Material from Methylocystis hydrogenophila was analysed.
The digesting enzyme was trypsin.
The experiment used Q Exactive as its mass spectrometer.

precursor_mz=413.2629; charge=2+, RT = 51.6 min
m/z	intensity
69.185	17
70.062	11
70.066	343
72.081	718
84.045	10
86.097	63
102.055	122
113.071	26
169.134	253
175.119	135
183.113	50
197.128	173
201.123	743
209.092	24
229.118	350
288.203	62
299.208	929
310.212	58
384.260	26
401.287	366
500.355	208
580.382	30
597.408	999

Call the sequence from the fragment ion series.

The neutral mass of the precursor (m/z 413.2629, 2+) is 824.511 Da.

y series, reading in from the C-terminus, initial value water plus a proton (19.018):
y1 175.119: +156.101 = R
y2 288.203: +113.084 = L/I
y3 401.287: +113.084 = L/I
y4 500.355: +99.068 = V
y5 597.408: +97.053 = P
From the last y ion to the intact peptide (MH+): 228.11 = tentatively D + L/I, or E + V, or M + P, order unknown

Partial sequence: <gap 228.11>PVLLR. Read L as L or I.

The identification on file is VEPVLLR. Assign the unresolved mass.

228.11: VE, 228.111 by calculation
Peptide mass: 824.512 Da (calculated).

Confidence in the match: 99%
Interpreted peaks: y5 597.408; y5^2+ 299.208; a2 201.123; immonium V 72.081; y3 401.287; b2 229.118; immonium P 70.066; internal PV-CO 169.134; y4 500.355; internal PV 197.128; y1 175.119; immonium E 102.055; immonium L/I 86.097; y2 288.203; internal PVL 310.212; y5-NH3 580.382; y3-NH3 384.260; immonium E-H2O 84.045